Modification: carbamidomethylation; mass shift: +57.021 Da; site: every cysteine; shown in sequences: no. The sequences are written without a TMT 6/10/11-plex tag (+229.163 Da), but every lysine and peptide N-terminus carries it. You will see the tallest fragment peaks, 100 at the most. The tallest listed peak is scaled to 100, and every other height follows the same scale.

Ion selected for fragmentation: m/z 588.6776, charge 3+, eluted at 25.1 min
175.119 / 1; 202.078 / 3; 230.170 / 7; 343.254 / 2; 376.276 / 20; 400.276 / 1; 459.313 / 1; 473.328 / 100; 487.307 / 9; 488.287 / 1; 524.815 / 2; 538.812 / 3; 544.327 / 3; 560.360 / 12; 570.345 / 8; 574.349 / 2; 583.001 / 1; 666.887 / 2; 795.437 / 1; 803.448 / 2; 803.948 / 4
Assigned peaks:
- whole tag, 230.17
- y1, 376.28
- a3, 459.31
- b3, 487.31
- y7++, 538.81
- b4, 574.35
What it could be:
1. GSISLNNRQSTK with an M+1 precursor (0.80)

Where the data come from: The sample was taken from Chryseobacterium sp. P567. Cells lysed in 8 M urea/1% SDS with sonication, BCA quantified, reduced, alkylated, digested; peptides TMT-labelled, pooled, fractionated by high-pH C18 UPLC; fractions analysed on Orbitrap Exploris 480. Recorded for this sample: strain: WX1; material: cells; time: 24 h; medium: doxycycline degradation medium. Cleaved with trypsin. Mass spectrometer Orbitrap Exploris 480, fragmentation HCD.